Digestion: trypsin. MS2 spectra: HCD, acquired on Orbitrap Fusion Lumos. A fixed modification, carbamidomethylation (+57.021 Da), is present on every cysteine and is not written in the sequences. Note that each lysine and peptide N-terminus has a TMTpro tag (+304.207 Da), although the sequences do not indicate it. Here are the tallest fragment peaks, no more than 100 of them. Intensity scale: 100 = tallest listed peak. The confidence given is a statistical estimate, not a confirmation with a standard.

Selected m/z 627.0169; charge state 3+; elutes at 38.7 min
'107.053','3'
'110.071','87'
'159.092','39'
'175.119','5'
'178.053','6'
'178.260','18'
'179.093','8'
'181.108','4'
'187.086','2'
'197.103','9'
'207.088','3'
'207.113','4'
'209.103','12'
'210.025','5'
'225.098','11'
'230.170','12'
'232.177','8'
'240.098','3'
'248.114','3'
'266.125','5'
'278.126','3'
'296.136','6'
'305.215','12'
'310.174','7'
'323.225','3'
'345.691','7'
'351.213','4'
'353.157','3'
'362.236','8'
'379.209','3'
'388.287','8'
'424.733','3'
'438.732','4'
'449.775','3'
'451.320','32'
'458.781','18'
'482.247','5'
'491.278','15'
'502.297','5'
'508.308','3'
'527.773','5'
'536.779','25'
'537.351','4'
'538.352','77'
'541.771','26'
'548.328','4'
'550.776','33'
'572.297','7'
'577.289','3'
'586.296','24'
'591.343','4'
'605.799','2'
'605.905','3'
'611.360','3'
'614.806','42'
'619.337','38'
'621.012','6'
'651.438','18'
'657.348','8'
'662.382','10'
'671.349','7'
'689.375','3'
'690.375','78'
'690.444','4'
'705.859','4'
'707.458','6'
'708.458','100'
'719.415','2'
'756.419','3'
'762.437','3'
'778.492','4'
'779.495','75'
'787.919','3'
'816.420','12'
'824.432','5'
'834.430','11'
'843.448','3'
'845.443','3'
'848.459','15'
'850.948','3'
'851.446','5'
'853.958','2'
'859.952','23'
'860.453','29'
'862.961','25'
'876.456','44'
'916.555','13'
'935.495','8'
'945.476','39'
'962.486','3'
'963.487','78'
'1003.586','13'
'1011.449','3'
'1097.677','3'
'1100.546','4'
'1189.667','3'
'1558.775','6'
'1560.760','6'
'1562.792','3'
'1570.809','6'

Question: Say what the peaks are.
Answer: immonium H (110.071); immonium W (159.092); internal HA-CO (181.108); internal SH-CO (197.103); internal SH-H2O (207.088); internal HA (209.103); internal SH (225.098); internal HAG (266.125); internal SHA-H2O (278.126); internal SHA (296.136); whole tag (305.215); internal SHAG (353.157); b1+ (362.236); internal HAGI (379.209); y6-H2O++ (449.775); y1+ (451.320); y6++ (458.781); b2+ (491.278); y7++ (502.297); y2+ (538.352); b7-H2O++ (541.771); b7++ (550.776); b8-H2O++ (577.289); b8++ (586.296); a3+ (591.343); b9-H2O++ (605.799); b9++ (614.806); b3+ (619.337); precursor-H2O+++ (621.012); y3+ (651.438); a4+ (662.382); b10++ (671.349); b4+ (690.375); y4-H2O+ (690.444); b11-H2O++ (705.859); y4+ (708.458); y5+ (779.495); a5+ (848.459); b5+ (876.456); y6+ (916.555); a6+ (935.495); b6-H2O+ (945.476); b6+ (963.487); y7+ (1003.586); b7+ (1100.546); y8+ (1189.667)

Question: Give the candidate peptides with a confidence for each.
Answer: GEQAWSHAGISK (high)

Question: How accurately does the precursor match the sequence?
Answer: Theoretical m/z = 627.0154, thus error = +2.3 ppm.

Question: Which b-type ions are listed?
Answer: b1, b2, b3, b4, b5, b6, b7, b8, b9 and b10.

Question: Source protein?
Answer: Titin (Ttn, A2ASS6), residues 29294 to 29305.